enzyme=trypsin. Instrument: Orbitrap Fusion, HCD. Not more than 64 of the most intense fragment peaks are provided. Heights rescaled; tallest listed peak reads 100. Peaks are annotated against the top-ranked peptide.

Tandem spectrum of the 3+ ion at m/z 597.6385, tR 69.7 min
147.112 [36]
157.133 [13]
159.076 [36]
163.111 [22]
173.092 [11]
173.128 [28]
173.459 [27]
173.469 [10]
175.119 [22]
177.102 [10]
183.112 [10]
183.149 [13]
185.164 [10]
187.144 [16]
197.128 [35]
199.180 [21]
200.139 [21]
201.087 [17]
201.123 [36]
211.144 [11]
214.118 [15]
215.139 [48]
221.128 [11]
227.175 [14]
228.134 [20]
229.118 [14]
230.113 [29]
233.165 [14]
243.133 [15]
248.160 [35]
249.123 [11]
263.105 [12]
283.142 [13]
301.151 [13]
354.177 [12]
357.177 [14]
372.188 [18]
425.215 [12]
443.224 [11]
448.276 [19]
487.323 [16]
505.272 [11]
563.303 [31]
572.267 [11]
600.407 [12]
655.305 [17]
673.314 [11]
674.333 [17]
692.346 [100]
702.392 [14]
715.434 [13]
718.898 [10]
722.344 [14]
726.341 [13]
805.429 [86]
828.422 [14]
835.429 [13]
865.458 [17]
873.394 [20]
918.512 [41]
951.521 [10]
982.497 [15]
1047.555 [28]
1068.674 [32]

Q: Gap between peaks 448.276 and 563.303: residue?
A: Observed 115.027, residue mass 115.027, matched to aspartate (D).

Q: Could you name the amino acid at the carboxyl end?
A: Lysine, K.

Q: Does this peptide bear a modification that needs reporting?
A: The answer is no.

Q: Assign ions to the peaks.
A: 147.112 is y1, 248.160 is y2, 448.276 is y4, 563.303 is y5, 692.346 is y6, 805.429 is y7, 918.512 is y8, 1047.555 is y9, 159.076 is b2, 230.113 is b3, 301.151 is b4, 372.188 is b5, 443.224 is b6, 572.267 is b7, 673.314 is b8, 873.394 is b10, 674.333 is y6-H2O, 283.142 is b4-H2O, 354.177 is b5-H2O, 425.215 is b6-H2O, 655.305 is b8-H2O, 726.341 is b9-H2O, 173.092 is int TA, 173.128 is int SI-CO, 183.112 is int SI-H2O, 187.144 is int IT-CO, 197.128 is int IT-H2O, 199.180 is int LI-CO, 201.087 is int AE, 201.123 is int SI, 214.118 is int AAA, 215.139 is int IT, 227.175 is int LI, 243.133 is int EL

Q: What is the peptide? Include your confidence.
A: SAAAAAETAELIEDSITK (prob. 99%)
Further peaks fit a co-eluting peptide: IVHTTFEFTDIAGLVK (3+, m/z 597.66): 487.323 is y5, 600.407 is y6, 715.434 is y7, 828.422 is b7